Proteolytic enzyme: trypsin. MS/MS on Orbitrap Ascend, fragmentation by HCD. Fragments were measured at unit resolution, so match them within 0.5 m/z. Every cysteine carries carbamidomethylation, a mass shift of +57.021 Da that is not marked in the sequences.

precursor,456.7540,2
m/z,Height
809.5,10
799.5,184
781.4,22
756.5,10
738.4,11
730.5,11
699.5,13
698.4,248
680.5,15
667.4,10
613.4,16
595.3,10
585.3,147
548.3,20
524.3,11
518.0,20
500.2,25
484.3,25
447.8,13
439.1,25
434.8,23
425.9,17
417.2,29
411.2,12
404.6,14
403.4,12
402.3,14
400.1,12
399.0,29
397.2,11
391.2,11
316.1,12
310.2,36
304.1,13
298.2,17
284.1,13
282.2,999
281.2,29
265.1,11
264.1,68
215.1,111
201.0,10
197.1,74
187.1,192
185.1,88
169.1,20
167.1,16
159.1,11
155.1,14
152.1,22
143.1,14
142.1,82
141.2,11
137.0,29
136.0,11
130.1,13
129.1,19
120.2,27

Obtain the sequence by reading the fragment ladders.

With m/z 456.7540 and charge 2+, the precursor has a neutral mass of 911.493 Da.

y ions, from the C-terminus, starting at water plus a proton (19.018):
y? 185.1: +166.1 = a stretch of undetermined residues
y? 282.2: +97.1 = P
y? 484.3: +202.1 = maybe A + M, or D + S, or T + T; order not shown
y? 585.3: +101.0 = T
y? 698.4: +113.1 = L/I
y? 799.5: +101.1 = T
From the end of the y ladder to the whole peptide (MH+): 113.0 = L/I

These singly charged ions give only part of the sequence: LTLT<202.1>P<166.1>. Each L may be isoleucine.

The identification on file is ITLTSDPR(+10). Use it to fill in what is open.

SD weighs 202.059, for the gap of 202.1.
R(+10) weighs 166.109, for the gap of 166.1.
The peptide's calculated mass is 911.495 Da.

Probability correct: 99%
Peak identities: {"185.1": "y1", "187.1": "a2", "197.1": "b2-H2O", "215.1": "b2", "264.1": "y2-H2O", "282.2": "y2", "310.2": "b3-H2O", "484.3": "y4", "585.3": "y5", "698.4": "y6", "699.5": "y6 M+1", "781.4": "y7-H2O", "799.5": "y7"}